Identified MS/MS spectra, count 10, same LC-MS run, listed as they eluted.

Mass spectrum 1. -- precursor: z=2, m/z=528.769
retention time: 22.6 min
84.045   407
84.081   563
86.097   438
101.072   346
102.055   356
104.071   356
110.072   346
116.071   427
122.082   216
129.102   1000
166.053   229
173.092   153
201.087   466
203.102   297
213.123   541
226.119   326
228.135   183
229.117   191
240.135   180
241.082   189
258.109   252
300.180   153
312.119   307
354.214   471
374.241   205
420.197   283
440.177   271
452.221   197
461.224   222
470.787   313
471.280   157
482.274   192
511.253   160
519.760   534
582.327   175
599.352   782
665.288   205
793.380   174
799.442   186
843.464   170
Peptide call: QEAEPQKQV
P(correct): 0.90
Backbone bonds with an ion: 3 of 8
Observed mass: 1055.523 Da
Fragment annotation:
ion	m/z
y3	374.24
y5	599.35
y5^2	300.18
b2	258.11
y2-H2O	228.14
y2-NH3	229.12
y5-NH3	582.33
b2-NH3	241.08
b3-NH3	312.12
b4-H2O	440.18
b6-H2O	665.29
b7-H2O	793.38
b8-H2O^2	461.22
a1	101.07
parent-H2O^2	519.76
int(PQK)	354.21
int(PQKQ)	482.27
Imm-E-H2O	84.05
Imm-K-NH3	84.08
Imm-E	102.06

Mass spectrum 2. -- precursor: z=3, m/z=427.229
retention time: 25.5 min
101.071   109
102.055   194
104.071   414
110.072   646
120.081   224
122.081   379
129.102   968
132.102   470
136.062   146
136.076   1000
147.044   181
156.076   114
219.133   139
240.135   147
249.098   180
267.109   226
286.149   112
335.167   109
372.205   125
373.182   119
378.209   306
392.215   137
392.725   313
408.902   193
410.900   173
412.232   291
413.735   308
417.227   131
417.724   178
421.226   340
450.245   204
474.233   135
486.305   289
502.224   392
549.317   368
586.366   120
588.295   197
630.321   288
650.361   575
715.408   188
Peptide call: RESEKTVRQF
P(correct): 0.99
Backbone bonds with an ion: 6 of 9
Observed mass: 1278.665 Da
Fragment annotation:
ion	m/z
y3	450.25
y4	549.32
y5	650.36
b2	286.15
b3	373.18
b4	502.22
b5	630.32
a4	474.23
parent-H2O^3	421.23
Imm-Q	101.07
Imm-E	102.06
Imm-F	120.08

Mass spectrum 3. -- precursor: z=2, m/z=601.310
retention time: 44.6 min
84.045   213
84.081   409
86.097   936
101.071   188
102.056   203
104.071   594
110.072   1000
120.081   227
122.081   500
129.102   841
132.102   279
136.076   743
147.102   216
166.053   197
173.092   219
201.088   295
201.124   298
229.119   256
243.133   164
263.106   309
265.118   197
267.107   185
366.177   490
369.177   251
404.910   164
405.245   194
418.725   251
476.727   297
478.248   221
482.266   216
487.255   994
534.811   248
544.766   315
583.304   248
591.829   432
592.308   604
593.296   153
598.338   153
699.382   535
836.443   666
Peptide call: VEHHTFYRL
P(correct): 0.99
Backbone bonds with an ion: 5 of 8
Observed mass: 1200.605 Da
Fragment annotation:
ion	m/z
y1	132.10
y4	598.34
y5	699.38
y6	836.44
y6^2	418.73
y7^2	487.26
b2	229.12
b3	366.18
y7-H2O^2	478.25
a2	201.12
parent-H2O^2	592.31
int(EH)	267.11
Imm-E-H2O	84.05
Imm-L/I	86.10
Imm-E	102.06
Imm-H	110.07
Imm-F	120.08
Imm-Y	136.08

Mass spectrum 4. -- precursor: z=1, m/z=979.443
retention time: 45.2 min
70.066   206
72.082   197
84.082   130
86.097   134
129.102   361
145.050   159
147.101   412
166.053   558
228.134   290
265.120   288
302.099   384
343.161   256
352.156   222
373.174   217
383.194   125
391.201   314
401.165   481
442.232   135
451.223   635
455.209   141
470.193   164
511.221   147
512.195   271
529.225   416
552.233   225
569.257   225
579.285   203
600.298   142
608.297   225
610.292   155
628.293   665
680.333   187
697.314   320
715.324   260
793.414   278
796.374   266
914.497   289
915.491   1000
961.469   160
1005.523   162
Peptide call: GEDVQVSVM(ox)
P(correct): 0.99
Backbone bonds with an ion: 6 of 8
Observed mass: 978.436 Da
Fragment annotation:
ion	m/z
y1	166.05
y2	265.12
y3	352.16
y4	451.22
y5	579.29
b3	302.10
b4	401.17
b5	529.23
b6	628.29
b7	715.32
b5-H2O	511.22
b5-NH3	512.20
b6-H2O	610.29
b7-H2O	697.31
b8-H2O	796.37
a4	373.17
a6	600.30
int(VQ)	228.13
int(DVQ)	343.16
int(DVQV)	442.23
Imm-V	72.08

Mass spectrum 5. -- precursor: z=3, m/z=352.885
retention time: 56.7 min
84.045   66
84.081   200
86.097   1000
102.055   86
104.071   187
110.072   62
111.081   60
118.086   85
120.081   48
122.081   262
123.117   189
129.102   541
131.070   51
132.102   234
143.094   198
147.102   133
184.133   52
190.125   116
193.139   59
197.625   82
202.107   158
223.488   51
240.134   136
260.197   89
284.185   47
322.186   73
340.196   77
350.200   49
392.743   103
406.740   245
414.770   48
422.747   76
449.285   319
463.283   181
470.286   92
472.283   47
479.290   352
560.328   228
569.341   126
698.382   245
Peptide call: VERLGLEKL
P(correct): 0.99
Backbone bonds with an ion: 4 of 8
Observed mass: 1055.633 Da
Fragment annotation:
ion	m/z
y1	132.10
y2	260.20
y7^2	414.77
y8^2	479.29
y8-H2O^2	470.29
Imm-E-H2O	84.05
Imm-K-NH3	84.08
Imm-L/I	86.10
Imm-E	102.06

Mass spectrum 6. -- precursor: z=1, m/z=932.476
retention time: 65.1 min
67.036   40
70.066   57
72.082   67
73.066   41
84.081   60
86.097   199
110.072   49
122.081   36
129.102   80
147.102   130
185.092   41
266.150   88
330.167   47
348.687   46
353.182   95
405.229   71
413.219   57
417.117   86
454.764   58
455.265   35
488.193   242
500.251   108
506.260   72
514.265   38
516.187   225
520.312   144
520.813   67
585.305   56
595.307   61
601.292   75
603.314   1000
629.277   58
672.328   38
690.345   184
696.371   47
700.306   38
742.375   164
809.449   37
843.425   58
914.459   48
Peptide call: IESPPAFTA
P(correct): 0.99
Backbone bonds with an ion: 6 of 8
Observed mass: 931.469 Da
Fragment annotation:
ion	m/z
y5	506.26
y6	603.31
y7	690.35
b3	330.17
b6	595.31
b7	742.38
b8	843.43
y6-H2O	585.31
y7-H2O	672.33
parent-H2O	914.46
int(SP)	185.09
int(PPA)	266.15
int(SPPA)	353.18
int(PPAF)	413.22
int(PPAFT)	514.27
Imm-P	70.07
Imm-L/I	86.10

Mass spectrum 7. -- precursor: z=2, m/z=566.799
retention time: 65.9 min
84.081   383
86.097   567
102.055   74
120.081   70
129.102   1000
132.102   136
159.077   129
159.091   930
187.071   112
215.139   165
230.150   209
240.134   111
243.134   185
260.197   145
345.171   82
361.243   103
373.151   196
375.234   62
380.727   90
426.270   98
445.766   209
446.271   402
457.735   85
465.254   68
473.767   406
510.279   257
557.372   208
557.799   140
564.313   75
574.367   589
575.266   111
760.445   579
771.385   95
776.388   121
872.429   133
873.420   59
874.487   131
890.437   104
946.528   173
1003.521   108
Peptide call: GEWWKARSL
P(correct): 0.99
Backbone bonds with an ion: 7 of 8
Observed mass: 1131.583 Da
Fragment annotation:
ion	m/z
y1	132.10
y3	375.23
y4	446.27
y5	574.37
y6	760.45
y6^2	380.73
y7	946.53
y7^2	473.77
b2	187.07
b3	373.15
b7^2	457.74
y7-NH3^2	465.25
a2	159.08
parent-H2O^2	557.80
Imm-K-NH3	84.08
Imm-L/I	86.10
Imm-E	102.06
Imm-W	159.09

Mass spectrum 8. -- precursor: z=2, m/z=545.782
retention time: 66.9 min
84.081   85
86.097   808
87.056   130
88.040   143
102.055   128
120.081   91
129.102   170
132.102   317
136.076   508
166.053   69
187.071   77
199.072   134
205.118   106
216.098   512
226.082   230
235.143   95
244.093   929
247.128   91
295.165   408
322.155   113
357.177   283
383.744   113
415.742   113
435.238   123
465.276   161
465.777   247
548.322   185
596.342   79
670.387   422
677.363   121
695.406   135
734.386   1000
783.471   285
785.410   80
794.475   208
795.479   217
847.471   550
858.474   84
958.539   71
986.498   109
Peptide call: NEIGELIRM(ox)
P(correct): 0.99
Backbone bonds with an ion: 7 of 8
Observed mass: 1089.549 Da
Fragment annotation:
ion	m/z
y1	166.05
y2	322.16
y3	435.24
y4	548.32
y5	677.36
y6	734.39
y7	847.47
b2	244.09
b3	357.18
y6-CH4SO	670.39
y7-CH4SO	783.47
b2-H2O	226.08
a1	87.06
a2	216.10
int(GE)	187.07
Imm-L/I	86.10
Imm-E	102.06

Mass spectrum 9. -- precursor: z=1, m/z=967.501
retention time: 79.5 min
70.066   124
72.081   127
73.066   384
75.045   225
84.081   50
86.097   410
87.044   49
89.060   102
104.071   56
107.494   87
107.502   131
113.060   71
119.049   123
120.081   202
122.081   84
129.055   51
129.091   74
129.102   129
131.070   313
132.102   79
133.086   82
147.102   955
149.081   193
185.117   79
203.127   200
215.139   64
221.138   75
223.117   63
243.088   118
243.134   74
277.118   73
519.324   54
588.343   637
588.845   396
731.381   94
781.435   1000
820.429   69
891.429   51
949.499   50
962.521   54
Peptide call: ADFGLARAF
P(correct): 0.90
Backbone bonds with an ion: 2 of 8
Observed mass: 966.494 Da
Fragment annotation:
ion	m/z
y7	781.44
b7	731.38
parent-H2O	949.50
Imm-L/I	86.10
Imm-F	120.08

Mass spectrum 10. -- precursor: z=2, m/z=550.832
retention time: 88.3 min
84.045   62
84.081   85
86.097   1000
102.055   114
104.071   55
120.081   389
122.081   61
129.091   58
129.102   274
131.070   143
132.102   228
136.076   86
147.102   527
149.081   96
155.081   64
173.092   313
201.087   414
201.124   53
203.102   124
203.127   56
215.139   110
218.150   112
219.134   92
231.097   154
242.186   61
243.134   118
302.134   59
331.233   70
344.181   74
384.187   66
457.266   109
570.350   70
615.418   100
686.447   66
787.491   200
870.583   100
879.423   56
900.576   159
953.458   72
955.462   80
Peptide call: AEITELILKA
P(correct): 0.99
Backbone bonds with an ion: 5 of 9
Observed mass: 1099.649 Da
Fragment annotation:
ion	m/z
y2	218.15
y3	331.23
y6	686.45
y7	787.49
y8	900.58
b2	201.09
y2-NH3	201.12
a2	173.09
int(EIT)	344.18
int(ITEL)	457.27
Imm-E-H2O	84.05
Imm-K-NH3	84.08
Imm-L/I	86.10
Imm-E	102.06

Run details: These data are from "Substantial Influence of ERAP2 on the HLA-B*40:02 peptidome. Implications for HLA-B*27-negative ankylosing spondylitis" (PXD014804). Taxon: Homo sapiens. Conditions of this sample: strain: HMy2.C1R transfected with HLA-B*40:02; material: B lymphoblastoid cells; extract: HLA class I-bound peptides (W6/32 immunoaffinity, acid elution). The peptides were measured without protease digestion. Instrument used: Q Exactive. Fragmentation used: HCD.